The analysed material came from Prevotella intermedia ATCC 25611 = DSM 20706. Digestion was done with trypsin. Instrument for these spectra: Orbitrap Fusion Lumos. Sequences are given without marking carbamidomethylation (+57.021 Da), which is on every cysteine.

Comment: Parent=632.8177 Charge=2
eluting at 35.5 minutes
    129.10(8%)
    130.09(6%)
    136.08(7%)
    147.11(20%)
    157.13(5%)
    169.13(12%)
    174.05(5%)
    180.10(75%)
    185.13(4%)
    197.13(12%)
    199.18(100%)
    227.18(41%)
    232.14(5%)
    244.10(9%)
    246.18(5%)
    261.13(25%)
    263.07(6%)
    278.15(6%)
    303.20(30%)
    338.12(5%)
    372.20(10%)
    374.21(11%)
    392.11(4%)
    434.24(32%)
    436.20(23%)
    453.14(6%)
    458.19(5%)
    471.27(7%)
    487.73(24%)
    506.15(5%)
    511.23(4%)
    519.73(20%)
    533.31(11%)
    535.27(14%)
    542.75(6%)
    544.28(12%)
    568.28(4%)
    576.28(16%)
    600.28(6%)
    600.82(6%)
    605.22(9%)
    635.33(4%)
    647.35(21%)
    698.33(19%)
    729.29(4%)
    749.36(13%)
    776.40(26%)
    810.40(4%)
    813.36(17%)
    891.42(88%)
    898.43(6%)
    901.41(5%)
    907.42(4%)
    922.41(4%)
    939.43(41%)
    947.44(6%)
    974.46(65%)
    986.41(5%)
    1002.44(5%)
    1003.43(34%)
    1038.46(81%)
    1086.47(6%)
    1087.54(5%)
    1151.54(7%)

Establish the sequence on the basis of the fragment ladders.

The precursor, m/z 632.8177 with charge state 2+, has neutral mass 1263.621 Da.

y-ion series, C-terminus onward, starting at 19.018 (water plus a proton):
y1 147.11: +128.09 = K
y2 246.18: +99.07 = V
y3 303.20: +57.02 = G
y4 434.24: +131.04 = M
y5 533.31: +99.07 = V
y6 647.35: +114.04 = N
y7 776.40: +129.05 = E
y8 891.42: +115.02 = D
y9 1038.46: +147.04 = M(+15.99)
y10 1151.54: +113.08 = L/I
Intact peptide (MH+) less the final y ion: 113.09 = L/I

b ions in order from the N-terminus, measured from a proton (1.007):
b2 227.18: +226.17 = a gap consistent with L/I + L/I
b3 374.21: +147.03 = M(+15.99)

We match the spectrum to LLM[+15.9949]DENVMGVK, calculated mass 1263.620 Da. Telling L from I takes more than these masses.

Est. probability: 99%
Matched peaks: y1-H2O at 129.10, y1-NH3 at 130.09, y1 at 147.11, a2 at 199.18, b2 at 227.18, y2 at 246.18, internal LM[+15.9949] at 261.13, internal M[+15.9949]D at 263.07, y3 at 303.20, b3 at 374.21, internal M[+15.9949]DE at 392.11, y4 at 434.24, internal DENV at 458.19, y9-CH4SO 2+ at 487.73, internal M[+15.9949]DEN at 506.15, y9-NH3 2+ at 511.23, y9 2+ at 519.73, y5 at 533.31, y10-CH4SO 2+ at 544.28, y10 2+ at 576.28, precursor-CH4SO 2+ at 600.82, y6 at 647.35, y7 at 776.40, y8 at 891.42, b8-CH4SO at 898.43, y9-CH4SO at 974.46, y9 at 1038.46, y10-CH4SO at 1087.54, y10 at 1151.54